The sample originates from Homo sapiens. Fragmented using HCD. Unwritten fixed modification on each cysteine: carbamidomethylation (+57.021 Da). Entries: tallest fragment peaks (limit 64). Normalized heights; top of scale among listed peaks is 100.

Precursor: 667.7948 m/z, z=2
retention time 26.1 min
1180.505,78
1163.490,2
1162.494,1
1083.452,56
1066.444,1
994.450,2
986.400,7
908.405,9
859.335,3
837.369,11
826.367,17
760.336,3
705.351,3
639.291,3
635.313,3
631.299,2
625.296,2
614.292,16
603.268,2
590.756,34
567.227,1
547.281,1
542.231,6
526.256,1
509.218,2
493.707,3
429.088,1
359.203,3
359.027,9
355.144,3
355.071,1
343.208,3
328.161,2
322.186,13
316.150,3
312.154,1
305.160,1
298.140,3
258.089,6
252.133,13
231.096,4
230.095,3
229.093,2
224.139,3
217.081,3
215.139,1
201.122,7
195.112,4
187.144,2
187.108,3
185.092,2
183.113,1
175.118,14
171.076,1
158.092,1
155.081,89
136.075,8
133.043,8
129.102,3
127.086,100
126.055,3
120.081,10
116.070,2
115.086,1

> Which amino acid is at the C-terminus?
Arginine, symbol R.

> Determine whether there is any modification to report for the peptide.
Nope.

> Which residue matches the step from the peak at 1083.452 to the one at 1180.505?
The residue matching the gap of 97.053 is proline (P), residue mass 97.053.

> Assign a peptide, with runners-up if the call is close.
- GPPPCPDYEFR, very strong, 99%

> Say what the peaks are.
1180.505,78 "y9"
1163.490,2 "?"
1162.494,1 "y9-H2O"
1083.452,56 "y8"
1066.444,1 "?"
994.450,2 "?"
986.400,7 "y7"
908.405,9 "?"
859.335,3 "?"
837.369,11 "?"
826.367,17 "y6"
760.336,3 "?"
705.351,3 "?"
639.291,3 "?"
635.313,3 "?"
631.299,2 "?"
625.296,2 "?"
614.292,16 "y4"
603.268,2 "?"
590.756,34 "y9²⁺"
567.227,1 "?"
547.281,1 "?"
542.231,6 "y8²⁺"
526.256,1 "?"
509.218,2 "b5"
493.707,3 "y7²⁺"
429.088,1 "?"
359.203,3 "?"
359.027,9 "?"
355.144,3 "internal-PPC"
355.071,1 "?"
343.208,3 "?"
328.161,2 "?"
322.186,13 "y2"
316.150,3 "?"
312.154,1 "?"
305.160,1 "y2-NH3"
298.140,3 "?"
258.089,6 "internal-PC"
252.133,13 "b3"
231.096,4 "?"
230.095,3 "internal-PC-CO"
229.093,2 "?"
224.139,3 "a3"
217.081,3 "?"
215.139,1 "?"
201.122,7 "?"
195.112,4 "internal-PP"
187.144,2 "?"
187.108,3 "?"
185.092,2 "?"
183.113,1 "?"
175.118,14 "y1"
171.076,1 "?"
158.092,1 "y1-NH3"
155.081,89 "b2"
136.075,8 "imm Y"
133.043,8 "imm C(cam)"
129.102,3 "?"
127.086,100 "a2"
126.055,3 "?"
120.081,10 "imm F"
116.070,2 "?"
115.086,1 "?"

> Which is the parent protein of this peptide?
IGF-like family receptor 1 (IGFLR1, Q9H665), residues 47 to 57.

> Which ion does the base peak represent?
What appears at m/z 127.086 is a2, namely the first 2 residues (GP), charge 1+, minus CO.

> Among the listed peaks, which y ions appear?
y1, y2, y4, y6, y7, y8 and y9.